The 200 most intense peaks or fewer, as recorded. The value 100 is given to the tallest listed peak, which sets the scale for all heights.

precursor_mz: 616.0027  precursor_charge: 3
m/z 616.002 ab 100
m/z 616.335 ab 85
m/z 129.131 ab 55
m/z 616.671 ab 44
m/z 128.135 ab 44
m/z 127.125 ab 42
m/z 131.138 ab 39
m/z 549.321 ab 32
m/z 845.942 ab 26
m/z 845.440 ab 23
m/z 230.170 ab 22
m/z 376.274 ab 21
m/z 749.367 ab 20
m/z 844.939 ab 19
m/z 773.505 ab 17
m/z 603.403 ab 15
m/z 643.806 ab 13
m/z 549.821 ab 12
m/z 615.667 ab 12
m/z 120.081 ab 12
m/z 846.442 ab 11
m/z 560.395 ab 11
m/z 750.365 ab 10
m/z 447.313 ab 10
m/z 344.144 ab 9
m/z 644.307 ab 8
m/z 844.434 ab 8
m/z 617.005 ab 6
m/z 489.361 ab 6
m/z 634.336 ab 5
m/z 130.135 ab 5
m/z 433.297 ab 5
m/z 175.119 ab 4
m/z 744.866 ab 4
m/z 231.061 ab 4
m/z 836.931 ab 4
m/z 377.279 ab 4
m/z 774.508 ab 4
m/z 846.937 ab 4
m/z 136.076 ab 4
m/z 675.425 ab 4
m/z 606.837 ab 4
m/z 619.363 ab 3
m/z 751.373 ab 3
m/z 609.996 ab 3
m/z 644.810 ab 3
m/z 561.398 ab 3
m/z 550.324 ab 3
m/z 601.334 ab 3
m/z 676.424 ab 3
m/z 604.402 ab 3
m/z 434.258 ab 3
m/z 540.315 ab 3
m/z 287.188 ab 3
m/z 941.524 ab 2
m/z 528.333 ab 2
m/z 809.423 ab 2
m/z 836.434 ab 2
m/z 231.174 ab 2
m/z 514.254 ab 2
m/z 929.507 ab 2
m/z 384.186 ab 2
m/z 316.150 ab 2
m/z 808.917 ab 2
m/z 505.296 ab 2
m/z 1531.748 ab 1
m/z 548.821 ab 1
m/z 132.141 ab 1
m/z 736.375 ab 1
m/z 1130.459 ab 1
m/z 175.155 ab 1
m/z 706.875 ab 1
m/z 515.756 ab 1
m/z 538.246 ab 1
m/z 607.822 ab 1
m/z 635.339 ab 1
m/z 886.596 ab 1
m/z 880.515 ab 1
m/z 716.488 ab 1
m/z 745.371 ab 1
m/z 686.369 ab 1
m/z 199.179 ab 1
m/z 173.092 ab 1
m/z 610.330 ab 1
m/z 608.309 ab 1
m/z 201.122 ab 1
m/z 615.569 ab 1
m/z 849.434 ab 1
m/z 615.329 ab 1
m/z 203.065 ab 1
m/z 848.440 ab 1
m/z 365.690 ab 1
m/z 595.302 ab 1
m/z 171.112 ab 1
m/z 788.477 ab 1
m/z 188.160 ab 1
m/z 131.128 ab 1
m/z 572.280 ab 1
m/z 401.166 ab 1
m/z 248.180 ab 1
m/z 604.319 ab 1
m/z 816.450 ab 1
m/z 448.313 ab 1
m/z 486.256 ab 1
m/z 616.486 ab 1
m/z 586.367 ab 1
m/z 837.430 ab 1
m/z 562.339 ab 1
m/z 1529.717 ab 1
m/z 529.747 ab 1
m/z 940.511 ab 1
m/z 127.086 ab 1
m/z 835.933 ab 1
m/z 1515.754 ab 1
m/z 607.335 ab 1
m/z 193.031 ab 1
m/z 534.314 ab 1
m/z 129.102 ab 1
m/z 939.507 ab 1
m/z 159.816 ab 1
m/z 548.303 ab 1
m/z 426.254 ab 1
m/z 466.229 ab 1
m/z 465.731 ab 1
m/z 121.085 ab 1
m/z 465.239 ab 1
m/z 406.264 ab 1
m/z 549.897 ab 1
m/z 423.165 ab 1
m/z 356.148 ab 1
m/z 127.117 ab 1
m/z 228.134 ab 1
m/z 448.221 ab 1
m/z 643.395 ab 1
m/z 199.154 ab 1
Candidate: (tmt)-GFAEDVSTLDLAK(tmt) with a sodium ion in place of a proton (+21.982 Da) (unlocalised)
Confidence in the match: 90%
Could also be: -
Observed mass: 1844.986 Da
Annotation:
120.081 → immonium F
121.085 → immonium F isotope
127.125 → tag reporter
128.135 → tag reporter
129.131 → tag reporter
130.135 → tag reporter
131.138 → tag reporter
132.141 → tag reporter isotope
230.170 → whole tag
231.174 → whole tag isotope
287.188 → b1
344.144 → internal EDV
376.274 → y1
377.279 → y1 isotope
406.264 → a2
434.258 → b2
447.313 → y2
448.313 → y2 isotope
505.296 → b3
540.315 → y8-18^2
549.321 → y8^2
549.821 → y8^2 isotope
550.324 → y8^2 2nd isotope
560.395 → y3
561.398 → y3 isotope
606.837 → y9^2
607.335 → y9^2 isotope
609.996 → precursor-18^3
610.330 → precursor-18^3 isotope
616.002 → precursor^3
616.335 → precursor^3 isotope
616.671 → precursor^3 2nd isotope
617.005 → precursor^3 3rd isotope
634.336 → b4
635.339 → b4 isotope
706.875 → y11^2
749.367 → b5
750.365 → b5 isotope
751.373 → b5 2nd isotope
848.440 → b6

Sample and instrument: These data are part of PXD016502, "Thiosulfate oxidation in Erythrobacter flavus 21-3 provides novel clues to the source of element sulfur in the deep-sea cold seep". This one is from Qipengyuania flava. The study asks how the cold-seep bacterium Erythrobacter flavus 21-3, which lacks the Sox complex, oxidises thiosulfate and makes zero-valent sulfur. TMT proteomics compared cells grown in 2216E medium with or without 40 mM thiosulfate, harvested at 18 h and 36 h, in three biological replicates. Candidate genes were then tested with knockout mutants. The sample: strain: 21-3; genome: CP032228; material: cells; genotype: wild type; medium: 2216E marine broth in artificial seawater. Protein digestion was performed with trypsin. Fragmentation was carried out by HCD, with Q Exactive Plus as the instrument.